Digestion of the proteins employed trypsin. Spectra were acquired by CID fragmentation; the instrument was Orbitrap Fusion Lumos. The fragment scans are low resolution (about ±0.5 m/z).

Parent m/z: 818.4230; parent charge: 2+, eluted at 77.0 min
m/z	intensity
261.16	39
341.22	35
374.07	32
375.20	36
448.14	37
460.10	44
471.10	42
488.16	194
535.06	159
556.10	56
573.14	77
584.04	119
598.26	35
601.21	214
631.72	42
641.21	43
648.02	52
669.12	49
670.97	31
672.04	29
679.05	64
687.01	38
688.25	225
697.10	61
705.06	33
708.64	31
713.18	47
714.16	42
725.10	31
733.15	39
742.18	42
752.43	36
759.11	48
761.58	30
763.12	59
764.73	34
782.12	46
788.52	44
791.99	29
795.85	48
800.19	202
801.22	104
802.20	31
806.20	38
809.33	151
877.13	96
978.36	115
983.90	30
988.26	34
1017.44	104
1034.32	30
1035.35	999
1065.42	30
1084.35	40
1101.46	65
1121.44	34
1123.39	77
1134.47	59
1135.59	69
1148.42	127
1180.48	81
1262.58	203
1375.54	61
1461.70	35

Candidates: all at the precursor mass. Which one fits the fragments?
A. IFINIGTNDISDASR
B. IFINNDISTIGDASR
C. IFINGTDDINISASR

A
Counting the matched b and y ions gives 21 for A, 14 for B and 10 for C.

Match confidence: 0.99
Explained peaks: 1035.35 y(10), 688.25 y(13)(2+), 601.21 b(5), 1262.58 y(12), 488.16 b(4), 535.06 y(5), 809.33 precursor-18(2+), 1148.42 y(11), 978.36 y(9), 877.13 y(8), 1101.46 b(10), 1375.54 y(13), 460.10 a(4), 641.21 b(6)-17, 631.72 y(12)(2+), 471.10 b(4)-17, 1084.35 b(10)-17, 261.16 b(2), 448.14 y(4), 1461.70 b(14), 988.26 b(9), 374.07 b(3)